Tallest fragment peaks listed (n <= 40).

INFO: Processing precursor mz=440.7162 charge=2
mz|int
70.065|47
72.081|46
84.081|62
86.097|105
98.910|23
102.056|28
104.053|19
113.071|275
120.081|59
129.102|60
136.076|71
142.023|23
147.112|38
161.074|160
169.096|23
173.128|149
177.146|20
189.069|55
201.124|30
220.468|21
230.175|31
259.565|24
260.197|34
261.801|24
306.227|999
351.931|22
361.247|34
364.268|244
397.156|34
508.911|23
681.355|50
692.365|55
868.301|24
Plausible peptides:
* GMEAMTLK (99%)
Share of listed intensity explained: 22% | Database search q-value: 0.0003 | Observed mass: 879.418 Da | Stretches of unproven order: G1-M2, E3-M5
Explained peaks: a2 (161.074) | imm. L/I (86.097) | imm. K-NH3 (84.081) | y1-H2O (129.102) | b2 (189.069) | y6 (692.365) | y1 (147.112) | y2 (260.197) | y3 (361.247) | imm. E (102.056) | imm. M (104.053)

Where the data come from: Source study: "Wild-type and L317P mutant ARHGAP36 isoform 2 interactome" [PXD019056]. The sample was sourced from Mus musculus. The sample: strain: NIH-3T3; material: fibroblast cells; treatment: retroviral transduction of ARHGAP36-LAP; time: 24 hours after transduction; medium: DMEM with 10% calf serum; extract: LAP tandem affinity purification (anti-GFP and S-protein beads), on-bead digest. Cleavage enzyme: trypsin.